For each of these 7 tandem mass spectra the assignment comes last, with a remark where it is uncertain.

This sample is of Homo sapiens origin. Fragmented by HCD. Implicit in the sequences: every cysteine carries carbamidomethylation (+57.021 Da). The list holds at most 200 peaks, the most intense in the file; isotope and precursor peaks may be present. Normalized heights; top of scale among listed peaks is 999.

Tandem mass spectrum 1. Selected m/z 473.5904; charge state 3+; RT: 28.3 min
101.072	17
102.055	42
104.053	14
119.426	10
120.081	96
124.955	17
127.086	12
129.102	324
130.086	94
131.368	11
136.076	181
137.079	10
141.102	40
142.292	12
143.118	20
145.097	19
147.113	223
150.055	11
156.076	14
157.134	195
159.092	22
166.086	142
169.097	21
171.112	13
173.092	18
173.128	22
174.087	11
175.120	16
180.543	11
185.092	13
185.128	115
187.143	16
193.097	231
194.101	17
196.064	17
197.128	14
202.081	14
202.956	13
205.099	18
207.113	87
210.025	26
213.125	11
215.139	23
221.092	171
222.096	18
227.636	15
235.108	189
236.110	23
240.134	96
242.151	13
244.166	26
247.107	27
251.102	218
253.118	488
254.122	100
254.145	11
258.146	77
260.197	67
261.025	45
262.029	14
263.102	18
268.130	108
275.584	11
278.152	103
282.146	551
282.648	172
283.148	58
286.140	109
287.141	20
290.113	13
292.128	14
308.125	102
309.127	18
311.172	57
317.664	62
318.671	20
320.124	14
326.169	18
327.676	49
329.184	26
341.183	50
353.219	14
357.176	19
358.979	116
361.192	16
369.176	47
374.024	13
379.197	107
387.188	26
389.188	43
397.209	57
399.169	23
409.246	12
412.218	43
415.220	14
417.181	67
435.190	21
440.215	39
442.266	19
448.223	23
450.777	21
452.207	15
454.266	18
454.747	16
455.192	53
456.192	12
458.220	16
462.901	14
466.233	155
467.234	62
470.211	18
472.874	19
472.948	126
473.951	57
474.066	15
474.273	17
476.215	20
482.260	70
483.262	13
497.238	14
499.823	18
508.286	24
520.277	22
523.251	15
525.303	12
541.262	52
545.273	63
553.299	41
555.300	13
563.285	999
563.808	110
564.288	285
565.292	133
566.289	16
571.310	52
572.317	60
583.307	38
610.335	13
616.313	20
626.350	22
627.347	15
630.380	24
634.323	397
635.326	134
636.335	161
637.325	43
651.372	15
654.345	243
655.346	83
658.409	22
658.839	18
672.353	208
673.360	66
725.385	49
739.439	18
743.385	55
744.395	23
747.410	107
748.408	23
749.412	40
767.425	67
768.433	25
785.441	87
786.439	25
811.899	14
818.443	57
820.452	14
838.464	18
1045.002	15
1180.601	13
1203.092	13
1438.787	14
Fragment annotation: y1 147.113 | y2 278.152 | y3 379.197 | y4 466.233 | y5 563.285 | y5++ 282.146 | y6 634.323 | y6++ 317.664 | y7 747.410 | y8 818.443 | b2 258.146 | b3 387.188 | b6 672.353 | b7 785.441 | b11++ 571.310 | y1-H2O 129.102 | y1-NH3 130.086 | y3-H2O 361.192 | y4-H2O 448.223 | y5-H2O 545.273 | y6-H2O 616.313 | b2-H2O 240.134 | b3-H2O 369.176 | b3-H2O++ 185.092 | b4-H2O 482.260 | b5-H2O 583.307 | b6-H2O 654.345 | b6-H2O++ 327.676 | b7-H2O 767.425 | b8-H2O 838.464 | a1 102.055 | int. AP-CO 141.102 | int. TA-CO 145.097 | int. AL-CO 157.134 | int. AP 169.097 | int. TA 173.092 | int. AL 185.128 | int. IT-CO 187.143 | int. IT-H2O 197.128 | int. IT 215.139 | int. PST-H2O 268.130 | int. PST 286.140 | int. ALAP 353.219 | int. APST 357.176 | int. EITA 415.220 | int. PSTM 417.181 | immonium M 104.053 | y5++ iso1 282.648 | y5++ iso2 283.148 | int. PST iso1 287.141 | y4 iso1 467.234 | b4-H2O iso1 483.262 | y5 iso1 564.288 | y5 iso2 565.292 | y6 iso1 635.326 | b6-H2O iso1 655.346 | b6 iso1 673.360 | y7 iso1 748.408 | b7-H2O iso1 768.433 | b7 iso1 786.439
Suggested sequence: Q[Deamidated]KEITALAPSTMK
Match probability: 99%
Residues whose order the peaks leave open: Q1-K2, I4-T5

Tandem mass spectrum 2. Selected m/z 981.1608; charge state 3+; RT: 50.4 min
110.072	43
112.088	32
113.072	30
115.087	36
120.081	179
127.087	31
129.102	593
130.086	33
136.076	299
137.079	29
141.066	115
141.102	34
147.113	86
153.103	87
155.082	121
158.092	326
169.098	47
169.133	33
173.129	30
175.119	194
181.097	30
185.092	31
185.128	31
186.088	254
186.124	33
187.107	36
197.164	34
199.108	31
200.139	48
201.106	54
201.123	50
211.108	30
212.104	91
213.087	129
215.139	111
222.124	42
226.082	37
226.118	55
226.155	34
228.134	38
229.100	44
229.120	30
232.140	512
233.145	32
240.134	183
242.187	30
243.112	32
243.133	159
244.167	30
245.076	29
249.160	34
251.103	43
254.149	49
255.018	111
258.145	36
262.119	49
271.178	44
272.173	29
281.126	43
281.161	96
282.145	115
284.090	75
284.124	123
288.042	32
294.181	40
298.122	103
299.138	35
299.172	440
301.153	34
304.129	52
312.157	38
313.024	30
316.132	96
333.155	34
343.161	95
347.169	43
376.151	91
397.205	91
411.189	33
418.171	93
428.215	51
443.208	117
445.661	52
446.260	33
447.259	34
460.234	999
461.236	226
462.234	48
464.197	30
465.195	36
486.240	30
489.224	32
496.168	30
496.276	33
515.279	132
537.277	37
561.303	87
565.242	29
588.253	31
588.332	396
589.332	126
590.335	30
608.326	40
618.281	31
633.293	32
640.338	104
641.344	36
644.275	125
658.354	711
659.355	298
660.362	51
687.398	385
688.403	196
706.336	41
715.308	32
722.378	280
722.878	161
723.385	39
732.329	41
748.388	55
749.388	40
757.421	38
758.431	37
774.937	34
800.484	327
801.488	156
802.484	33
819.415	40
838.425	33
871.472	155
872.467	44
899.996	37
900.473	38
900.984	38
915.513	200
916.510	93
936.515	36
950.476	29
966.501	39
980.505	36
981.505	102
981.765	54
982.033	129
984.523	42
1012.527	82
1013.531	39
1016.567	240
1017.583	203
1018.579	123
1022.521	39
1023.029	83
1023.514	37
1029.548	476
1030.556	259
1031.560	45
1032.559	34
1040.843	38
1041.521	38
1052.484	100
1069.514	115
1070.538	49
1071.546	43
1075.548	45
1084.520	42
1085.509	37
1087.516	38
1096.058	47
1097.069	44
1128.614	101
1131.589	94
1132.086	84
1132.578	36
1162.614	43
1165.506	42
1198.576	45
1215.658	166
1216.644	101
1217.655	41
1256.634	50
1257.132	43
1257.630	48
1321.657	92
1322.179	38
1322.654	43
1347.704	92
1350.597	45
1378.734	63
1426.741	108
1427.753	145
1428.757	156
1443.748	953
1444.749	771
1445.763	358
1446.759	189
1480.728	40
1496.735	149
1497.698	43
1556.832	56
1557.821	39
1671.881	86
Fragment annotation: y1 175.119 | y4 460.234 | y5 588.332 | y6 687.398 | y7 800.484 | y8 915.513 | y9 1029.548 | y9++ 515.279 | y10 1128.614 | y11 1215.658 | y11++ 608.326 | y13 1443.748 | y13++ 722.378 | y14 1556.832 | b4 418.171 | y1-NH3 158.092 | y4-NH3 443.208 | y9-NH3 1012.527 | y13-NH3 1426.741 | b14-H2O 1480.728 | int. PMS-H2O 298.122 | int. SVN 301.153 | int. N[Deamidated]VP 312.157 | int. PMS 316.132 | int. NDI 343.161 | int. PTLDGR 640.338 | int. PMSVND 644.275 | immonium R-NH3 112.088 | y4 iso1 461.236 | y5 iso1 589.332 | y5 iso2 590.335 | int. PTLDGR iso1 641.344 | y6 iso1 688.403 | y13++ iso1 722.878 | y13++ iso2 723.385 | y7 iso1 801.488 | y8 iso1 916.510 | y9-NH3 iso1 1013.531 | y9 iso1 1030.556 | y9 iso2 1031.560 | y9 iso3 1032.559 | y13-NH3 iso1 1427.753 | y13-NH3 iso2 1428.757 | y13 iso1 1444.749 | y13 iso2 1445.763 | y13 iso3 1446.759
Suggested sequence: GCSIN[Deamidated]VPTLDGRNIPMSVNDIVKPGMR
Match probability: 50%
Alternative assignments: GCSINVPTLDGRN[Deamidated]IPMSVNDIVKPGMR, 35%; none of these, 15%
Protein: DnaJ homolog subfamily B member 4 (DNAJB4, Q9UDY4)
Position in protein: 264-290

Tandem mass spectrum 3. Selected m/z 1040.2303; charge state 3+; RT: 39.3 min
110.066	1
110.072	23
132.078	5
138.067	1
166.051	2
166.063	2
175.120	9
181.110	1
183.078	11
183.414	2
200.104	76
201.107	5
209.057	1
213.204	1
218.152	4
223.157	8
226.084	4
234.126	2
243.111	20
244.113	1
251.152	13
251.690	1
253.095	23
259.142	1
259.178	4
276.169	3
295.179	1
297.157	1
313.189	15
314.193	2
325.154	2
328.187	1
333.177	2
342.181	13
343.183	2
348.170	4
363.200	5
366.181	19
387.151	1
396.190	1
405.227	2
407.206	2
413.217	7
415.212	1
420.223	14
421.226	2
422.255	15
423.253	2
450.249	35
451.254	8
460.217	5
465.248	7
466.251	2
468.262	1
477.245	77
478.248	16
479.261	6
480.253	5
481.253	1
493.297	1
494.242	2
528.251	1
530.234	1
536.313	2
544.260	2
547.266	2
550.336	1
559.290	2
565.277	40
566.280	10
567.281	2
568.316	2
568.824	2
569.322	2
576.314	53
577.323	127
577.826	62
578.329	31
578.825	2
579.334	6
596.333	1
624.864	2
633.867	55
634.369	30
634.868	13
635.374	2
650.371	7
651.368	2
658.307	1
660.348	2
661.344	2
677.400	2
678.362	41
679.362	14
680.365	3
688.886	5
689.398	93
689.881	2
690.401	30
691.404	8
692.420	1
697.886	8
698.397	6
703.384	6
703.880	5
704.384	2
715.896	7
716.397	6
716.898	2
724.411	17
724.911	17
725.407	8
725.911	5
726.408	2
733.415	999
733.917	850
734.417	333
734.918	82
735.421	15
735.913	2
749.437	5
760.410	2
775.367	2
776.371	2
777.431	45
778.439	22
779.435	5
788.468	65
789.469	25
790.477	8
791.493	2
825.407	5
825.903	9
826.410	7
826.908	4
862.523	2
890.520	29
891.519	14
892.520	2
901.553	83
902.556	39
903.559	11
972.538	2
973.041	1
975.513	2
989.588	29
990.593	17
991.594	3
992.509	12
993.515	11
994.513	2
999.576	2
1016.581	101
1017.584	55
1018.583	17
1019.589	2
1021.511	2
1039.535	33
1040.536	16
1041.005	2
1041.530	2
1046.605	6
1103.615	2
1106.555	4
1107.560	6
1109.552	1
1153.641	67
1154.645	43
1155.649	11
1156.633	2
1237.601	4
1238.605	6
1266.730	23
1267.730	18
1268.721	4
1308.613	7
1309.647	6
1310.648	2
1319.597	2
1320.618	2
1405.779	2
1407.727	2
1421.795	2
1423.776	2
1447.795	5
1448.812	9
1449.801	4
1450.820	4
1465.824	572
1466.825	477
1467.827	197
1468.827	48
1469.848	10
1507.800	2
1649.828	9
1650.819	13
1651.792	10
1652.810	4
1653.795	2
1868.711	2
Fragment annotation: y1 175.120 | y2 276.169 | y3 363.200 | y4 420.223 | y5 477.245 | y6 576.314 | y7 689.398 | y8 788.468 | y9 901.553 | y10 1016.581 | y11 1153.641 | y11++ 577.323 | y12 1266.730 | y12++ 633.867 | b7++ 405.227 | y2-NH3 259.142 | y5-NH3 460.217 | y6-NH3 559.290 | y11-H2O++ 568.316 | y12-H2O++ 624.864 | y27-NH3++ 1465.824 | int. IH-CO 223.157 | int. IH 251.152 | int. HD 253.095 | int. DIV 328.187 | int. IHD 366.181 | int. HDIV 465.248 | int. IHDI 479.261 | immonium H 110.072 | y4 iso1 421.226 | int. HDIV iso1 466.251 | y5 iso1 478.248 | y11++ iso1 577.826 | y11++ iso2 578.329 | y11++ iso3 578.825 | y12++ iso1 634.369 | y12++ iso2 634.868 | y12++ iso3 635.374 | y7 iso1 690.401 | y7 iso2 691.404 | y8 iso1 789.469 | y8 iso2 790.477 | y9 iso1 902.556 | y9 iso2 903.559 | y10 iso1 1017.584 | y10 iso2 1018.583 | y10 iso3 1019.589 | y11 iso1 1154.645 | y11 iso2 1155.649 | y12 iso1 1267.730
Suggested sequence: [Acetyl]-EPVEKALRDAKMDKAKIHDIVLVGGSTR
Match probability: 90%
Protein: Heat shock 70 kDa protein 1-like (HSPA1L, P34931)
Position in protein: 317-344
Residues whose order the peaks leave open: E1-L7, R8-K16

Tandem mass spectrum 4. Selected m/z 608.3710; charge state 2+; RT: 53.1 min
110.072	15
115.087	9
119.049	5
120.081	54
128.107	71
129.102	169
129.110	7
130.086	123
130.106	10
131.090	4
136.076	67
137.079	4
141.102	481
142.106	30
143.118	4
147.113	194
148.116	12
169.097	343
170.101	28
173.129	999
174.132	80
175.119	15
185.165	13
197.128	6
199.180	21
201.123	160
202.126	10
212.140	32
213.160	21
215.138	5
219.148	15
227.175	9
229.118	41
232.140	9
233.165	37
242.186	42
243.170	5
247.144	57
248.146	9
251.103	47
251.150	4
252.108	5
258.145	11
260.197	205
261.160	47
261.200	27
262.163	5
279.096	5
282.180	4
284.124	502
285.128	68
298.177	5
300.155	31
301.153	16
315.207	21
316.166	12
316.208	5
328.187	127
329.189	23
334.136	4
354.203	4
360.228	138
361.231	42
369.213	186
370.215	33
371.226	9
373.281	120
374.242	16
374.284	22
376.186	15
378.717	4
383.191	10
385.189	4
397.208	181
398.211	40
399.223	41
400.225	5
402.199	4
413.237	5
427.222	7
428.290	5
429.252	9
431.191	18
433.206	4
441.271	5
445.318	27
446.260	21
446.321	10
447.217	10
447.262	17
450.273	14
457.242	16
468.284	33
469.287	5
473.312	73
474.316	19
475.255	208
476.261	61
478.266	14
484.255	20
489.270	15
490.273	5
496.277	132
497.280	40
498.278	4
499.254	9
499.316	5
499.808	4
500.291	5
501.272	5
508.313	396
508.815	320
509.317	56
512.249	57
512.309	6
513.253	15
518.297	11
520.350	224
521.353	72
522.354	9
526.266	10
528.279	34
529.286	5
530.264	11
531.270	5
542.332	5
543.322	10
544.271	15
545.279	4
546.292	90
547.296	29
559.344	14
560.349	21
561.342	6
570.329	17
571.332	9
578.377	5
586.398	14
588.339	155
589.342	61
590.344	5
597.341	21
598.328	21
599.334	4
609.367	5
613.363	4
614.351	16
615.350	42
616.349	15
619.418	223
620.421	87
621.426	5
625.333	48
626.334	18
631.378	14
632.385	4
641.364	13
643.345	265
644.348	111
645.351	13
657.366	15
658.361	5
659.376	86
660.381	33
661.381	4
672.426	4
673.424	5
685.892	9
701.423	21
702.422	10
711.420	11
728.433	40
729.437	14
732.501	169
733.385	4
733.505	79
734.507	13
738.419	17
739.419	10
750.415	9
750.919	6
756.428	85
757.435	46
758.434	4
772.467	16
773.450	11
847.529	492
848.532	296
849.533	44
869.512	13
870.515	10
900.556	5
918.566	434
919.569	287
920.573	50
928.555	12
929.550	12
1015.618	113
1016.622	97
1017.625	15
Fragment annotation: y1 147.113 | y2 260.197 | y3 373.281 | y4 520.350 | y5 619.418 | y6 732.501 | y7 847.529 | y8 918.566 | y9 1015.618 | y9++ 508.313 | b2 201.123 | b3 298.177 | b4 369.213 | y1-H2O 129.102 | y1-NH3 130.086 | y2-H2O 242.186 | y2-NH3 243.170 | y8-H2O 900.556 | a2 173.129 | int. PA-CO 141.102 | int. PA 169.097 | int. IV-CO 185.165 | int. II-CO 199.180 | int. IV 213.160 | int. VF-CO 219.148 | int. II 227.175 | int. DI 229.118 | int. FI-CO 233.165 | int. VF 247.144 | int. FI 261.160 | int. IPA 282.180 | int. PAD 284.124 | int. ADI 300.155 | int. DIV 328.187 | int. IVF 360.228 | int. FII 374.242 | int. IPAD 397.208 | int. ADIV 399.223 | int. IVFI 473.312 | int. DIVF 475.255 | int. PADIV 496.277 | int. PADIVF 643.345 | immonium F 120.081 | y1-H2O iso1 130.106 | y1-NH3 iso1 131.090 | int. PA-CO iso1 142.106 | y1 iso1 148.116 | int. PA iso1 170.101 | a2 iso1 174.132 | b2 iso1 202.126 | int. VF iso1 248.146 | y2 iso1 261.200 | int. FI iso1 262.163 | int. PAD iso1 285.128 | int. DIV iso1 329.189 | int. IVF iso1 361.231 | b4 iso1 370.215 | y3 iso1 374.284 | int. IPAD iso1 398.211 | int. ADIV iso1 400.225 | int. IVFI iso1 474.316 | int. DIVF iso1 476.261 | int. PADIV iso1 497.280 | y9++ iso1 508.815 | y9++ iso2 509.317 | y4 iso1 521.353 | y4 iso2 522.354 | y5 iso1 620.421 | y5 iso2 621.426 | int. PADIVF iso1 644.348 | int. PADIVF iso2 645.351 | y6 iso1 733.505 | y6 iso2 734.507 | y7 iso1 848.532 | y7 iso2 849.533 | y8 iso1 919.569 | y8 iso2 920.573 | y9 iso1 1016.622 | y9 iso2 1017.625
Suggested sequence: SIPADIVFIIK
Match probability: 99%
Protein: DnaJ homolog subfamily B member 4 (DNAJB4, Q9UDY4)
Position in protein: 226-236
Residues whose order the peaks leave open: S1-I2

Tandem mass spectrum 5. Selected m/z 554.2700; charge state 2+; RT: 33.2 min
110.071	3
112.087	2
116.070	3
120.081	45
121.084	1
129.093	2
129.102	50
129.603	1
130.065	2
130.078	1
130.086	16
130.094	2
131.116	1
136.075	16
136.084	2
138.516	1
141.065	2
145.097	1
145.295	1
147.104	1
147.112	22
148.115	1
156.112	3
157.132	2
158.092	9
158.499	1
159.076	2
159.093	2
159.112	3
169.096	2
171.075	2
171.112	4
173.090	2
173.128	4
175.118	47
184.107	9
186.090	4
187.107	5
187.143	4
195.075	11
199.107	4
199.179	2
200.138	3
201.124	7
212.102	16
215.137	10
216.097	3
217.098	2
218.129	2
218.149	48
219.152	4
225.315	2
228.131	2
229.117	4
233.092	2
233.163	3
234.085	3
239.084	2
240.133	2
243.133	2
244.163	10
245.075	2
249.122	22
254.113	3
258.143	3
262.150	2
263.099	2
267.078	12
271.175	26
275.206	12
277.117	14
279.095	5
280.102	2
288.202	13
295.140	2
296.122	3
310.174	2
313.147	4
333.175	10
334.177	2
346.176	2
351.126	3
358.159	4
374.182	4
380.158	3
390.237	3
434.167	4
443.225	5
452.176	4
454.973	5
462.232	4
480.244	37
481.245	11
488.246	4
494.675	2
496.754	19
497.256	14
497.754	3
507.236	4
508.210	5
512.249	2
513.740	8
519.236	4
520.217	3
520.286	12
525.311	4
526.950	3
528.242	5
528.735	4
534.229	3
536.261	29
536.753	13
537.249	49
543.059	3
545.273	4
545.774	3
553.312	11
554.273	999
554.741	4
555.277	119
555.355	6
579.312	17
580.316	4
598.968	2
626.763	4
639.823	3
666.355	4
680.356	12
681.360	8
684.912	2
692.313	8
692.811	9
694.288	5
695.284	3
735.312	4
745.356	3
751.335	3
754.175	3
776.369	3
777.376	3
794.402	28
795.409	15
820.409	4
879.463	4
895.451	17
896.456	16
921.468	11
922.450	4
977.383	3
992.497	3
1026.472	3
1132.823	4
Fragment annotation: y1 147.112 | y2 218.149 | y3 333.175 | y4 480.244 | y5 579.312 | y6 680.356 | y7 794.402 | y8 895.451 | y9 992.497 | y9++ 496.754 | b2 212.102 | b3 313.147 | b5 528.242 | y1-H2O 129.102 | y1-NH3 130.086 | y2-H2O 200.138 | y2-NH3 201.124 | y4-H2O 462.232 | y7-NH3 777.376 | y9-NH3++ 488.246 | b2-NH3 195.075 | b3-H2O 295.140 | b3-NH3 296.122 | a2 184.107 | immonium F 120.081 | immonium F iso1 121.084 | y1 iso1 148.115 | y2 iso1 219.152 | y3 iso1 334.177 | y4 iso1 481.245 | y9++ iso1 497.256 | y9++ iso2 497.754 | y5 iso1 580.316 | y6 iso1 681.360 | y7 iso1 795.409 | y8 iso1 896.456
Suggested sequence: NPTNTVFDAK isolated at M+1
Match probability: 85%
Alternative assignments: N[Deamidated]PTNTVFDAK, 5%
Protein: Heat shock cognate 71 kDa protein (HSPA8, P11142)
Position in protein: 62-71
Residues whose order the peaks leave open: none

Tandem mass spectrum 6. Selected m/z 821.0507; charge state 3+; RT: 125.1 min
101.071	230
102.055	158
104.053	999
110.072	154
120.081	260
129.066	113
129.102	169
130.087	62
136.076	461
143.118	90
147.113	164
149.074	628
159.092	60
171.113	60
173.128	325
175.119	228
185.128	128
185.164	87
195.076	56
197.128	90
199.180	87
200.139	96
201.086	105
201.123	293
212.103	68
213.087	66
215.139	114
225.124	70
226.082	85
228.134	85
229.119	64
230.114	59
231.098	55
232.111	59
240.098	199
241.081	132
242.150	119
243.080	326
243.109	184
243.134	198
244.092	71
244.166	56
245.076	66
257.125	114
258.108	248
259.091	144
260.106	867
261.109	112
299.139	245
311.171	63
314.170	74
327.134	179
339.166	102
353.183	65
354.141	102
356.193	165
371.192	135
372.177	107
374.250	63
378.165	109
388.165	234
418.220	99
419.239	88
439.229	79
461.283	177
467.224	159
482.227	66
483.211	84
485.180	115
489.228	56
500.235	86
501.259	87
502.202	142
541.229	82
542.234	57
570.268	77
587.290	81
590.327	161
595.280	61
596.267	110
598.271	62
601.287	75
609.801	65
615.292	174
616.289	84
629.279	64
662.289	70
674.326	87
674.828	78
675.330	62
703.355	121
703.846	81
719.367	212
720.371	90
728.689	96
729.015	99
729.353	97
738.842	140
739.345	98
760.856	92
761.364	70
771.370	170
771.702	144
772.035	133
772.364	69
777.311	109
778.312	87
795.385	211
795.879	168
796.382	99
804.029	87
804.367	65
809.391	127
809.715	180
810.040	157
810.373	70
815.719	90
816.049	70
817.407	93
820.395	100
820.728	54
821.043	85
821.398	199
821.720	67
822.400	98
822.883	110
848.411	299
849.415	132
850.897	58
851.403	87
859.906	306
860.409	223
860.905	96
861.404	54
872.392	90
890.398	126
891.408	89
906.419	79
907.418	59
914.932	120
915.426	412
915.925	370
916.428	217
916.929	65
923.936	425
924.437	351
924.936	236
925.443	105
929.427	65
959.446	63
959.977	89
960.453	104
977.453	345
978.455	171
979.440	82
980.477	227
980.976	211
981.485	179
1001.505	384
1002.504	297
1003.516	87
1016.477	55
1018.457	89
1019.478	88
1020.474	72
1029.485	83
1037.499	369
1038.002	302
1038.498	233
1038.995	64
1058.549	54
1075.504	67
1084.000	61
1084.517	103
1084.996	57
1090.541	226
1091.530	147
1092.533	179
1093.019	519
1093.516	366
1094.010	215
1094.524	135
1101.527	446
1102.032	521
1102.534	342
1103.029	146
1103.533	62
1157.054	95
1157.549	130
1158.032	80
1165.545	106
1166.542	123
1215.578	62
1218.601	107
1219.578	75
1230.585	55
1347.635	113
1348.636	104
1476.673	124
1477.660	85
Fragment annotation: y10++ 609.801 | y11 1347.635 | y12 1476.673 | y12++ 738.842 | y13++ 795.385 | y14++ 859.906 | y15++ 923.936 | y16++ 980.477 | y17++ 1037.499 | y18++ 1101.527 | y19++ 1165.545 | b2 260.106 | b3 388.165 | b4 502.202 | b5 615.292 | b7 872.392 | b19++ 1158.032 | y1-H2O 129.066 | y10-NH3++ 601.287 | y14-H2O++ 850.897 | y15-H2O++ 914.932 | y15-NH3++ 915.426 | y18-H2O++ 1092.533 | y18-NH3++ 1093.019 | y19-NH3++ 1157.054 | b2-NH3 243.080 | b4-NH3 485.180 | b5-NH3 598.271 | a2 232.111 | int. QNI 356.193 | immonium Q 101.071 | immonium E 102.055 | immonium M 104.053 | b2 iso1 261.109 | y12++ iso1 739.345 | y14-H2O++ iso1 851.403 | y14++ iso1 860.409 | y14++ iso2 860.905 | y14++ iso3 861.404 | y15-NH3++ iso1 915.925 | y15-NH3++ iso2 916.428 | y15-NH3++ iso3 916.929 | y15++ iso1 924.437 | y15++ iso2 924.936 | y15++ iso3 925.443 | y16++ iso1 980.976 | y16++ iso2 981.485 | y17++ iso1 1038.002 | y17++ iso2 1038.498 | y17++ iso3 1038.995 | y18-NH3++ iso1 1093.516 | y18-NH3++ iso2 1094.010 | y18++ iso1 1102.032 | y18++ iso2 1102.534 | y18++ iso3 1103.029 | y19-NH3++ iso1 1157.549 | y11 iso1 1348.636
Suggested sequence: MQQNIQELEEQLEEEESARQ
Match probability: 90%
Protein: Myosin-9 (MYH9, P35579)
Position in protein: 941-960
Residues whose order the peaks leave open: Q11-R19

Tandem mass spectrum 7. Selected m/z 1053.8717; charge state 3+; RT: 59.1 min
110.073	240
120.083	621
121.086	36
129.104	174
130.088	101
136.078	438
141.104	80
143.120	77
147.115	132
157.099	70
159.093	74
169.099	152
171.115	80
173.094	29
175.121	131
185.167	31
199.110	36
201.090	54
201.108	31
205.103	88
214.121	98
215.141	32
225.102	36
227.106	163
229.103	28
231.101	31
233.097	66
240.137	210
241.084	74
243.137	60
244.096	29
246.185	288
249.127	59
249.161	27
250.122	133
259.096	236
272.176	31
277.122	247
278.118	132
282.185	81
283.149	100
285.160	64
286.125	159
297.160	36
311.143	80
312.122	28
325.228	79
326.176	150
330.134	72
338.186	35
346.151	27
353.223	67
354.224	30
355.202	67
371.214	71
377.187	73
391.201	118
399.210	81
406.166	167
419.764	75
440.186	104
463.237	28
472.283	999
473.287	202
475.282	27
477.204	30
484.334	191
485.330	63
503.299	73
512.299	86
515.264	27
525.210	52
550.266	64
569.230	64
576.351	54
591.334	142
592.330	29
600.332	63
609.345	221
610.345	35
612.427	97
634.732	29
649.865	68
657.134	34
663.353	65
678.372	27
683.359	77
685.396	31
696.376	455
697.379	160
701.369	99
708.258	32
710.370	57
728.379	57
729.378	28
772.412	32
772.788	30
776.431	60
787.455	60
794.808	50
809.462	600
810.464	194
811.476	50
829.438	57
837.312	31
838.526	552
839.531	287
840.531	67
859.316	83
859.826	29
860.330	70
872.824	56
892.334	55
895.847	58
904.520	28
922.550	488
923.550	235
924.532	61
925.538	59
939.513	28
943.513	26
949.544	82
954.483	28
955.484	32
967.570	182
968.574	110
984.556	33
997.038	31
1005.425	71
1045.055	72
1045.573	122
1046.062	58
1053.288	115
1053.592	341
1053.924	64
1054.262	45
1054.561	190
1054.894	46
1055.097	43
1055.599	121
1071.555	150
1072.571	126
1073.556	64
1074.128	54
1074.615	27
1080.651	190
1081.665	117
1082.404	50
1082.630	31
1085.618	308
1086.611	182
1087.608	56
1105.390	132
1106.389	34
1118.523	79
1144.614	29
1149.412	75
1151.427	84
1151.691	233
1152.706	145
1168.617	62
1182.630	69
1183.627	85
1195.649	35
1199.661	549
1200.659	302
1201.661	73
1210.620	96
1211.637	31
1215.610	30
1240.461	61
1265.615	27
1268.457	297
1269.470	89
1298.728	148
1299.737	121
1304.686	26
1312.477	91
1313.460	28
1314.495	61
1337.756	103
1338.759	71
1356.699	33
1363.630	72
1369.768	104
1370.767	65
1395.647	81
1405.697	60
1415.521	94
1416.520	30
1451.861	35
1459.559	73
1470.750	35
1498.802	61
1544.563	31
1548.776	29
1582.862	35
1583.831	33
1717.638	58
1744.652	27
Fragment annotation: y1 147.115 | y2 246.185 | y4 472.283 | y5 609.345 | y6 696.376 | y7 809.462 | y8 922.550 | y9 1085.618 | y10 1199.661 | y10++ 600.332 | y11 1298.728 | y11++ 649.865 | y12 1369.768 | y13 1498.802 | y1-H2O 129.104 | y1-NH3 130.088 | y5-H2O 591.334 | y6-H2O 678.372 | y10-NH3 1182.630 | int. AV-CO 143.120 | int. AV 171.115 | int. EA-CO 173.094 | int. PE-CO 199.110 | int. EA 201.090 | int. TM-CO 205.103 | int. VN 214.121 | int. TL 215.141 | int. SH 225.102 | int. PE 227.106 | int. ET 231.101 | int. TM 233.097 | int. EE-H2O 241.084 | int. LE 243.137 | int. FE-CO 249.127 | int. NY-CO 250.122 | int. EE 259.096 | int. FE 277.122 | int. NY 278.118 | int. YF-CO 283.149 | int. AVN 285.160 | int. YF 311.143 | int. EEA-H2O 312.122 | int. PEV 326.176 | int. EEA 330.134 | int. LSH 338.186 | int. VNY 377.187 | int. NYL 391.201 | int. FEE 406.166 | int. EYF 440.186 | int. HPEV 463.237 | int. FEEA 477.204 | int. EYFE 569.230 | immonium H 110.073 | immonium F 120.083 | immonium Y 136.078 | immonium F iso1 121.086 | y4 iso1 473.287 | y5 iso1 610.345 | y6 iso1 697.379 | y7 iso1 810.464 | y8 iso1 923.550 | y10-NH3 iso1 1183.627 | y10 iso1 1200.659 | y10 iso2 1201.661 | y11 iso1 1299.737 | y12 iso1 1370.767
Suggested sequence: [Acetyl]-PKTMETLHLEYFEEAVNYLLSHPEVK
Match probability: 90%
Protein: Acyl-coenzyme A thioesterase 1 (ACOT1, Q86TX2)
Position in protein: 197-222
Residues whose order the peaks leave open: P1-E13, P23-E24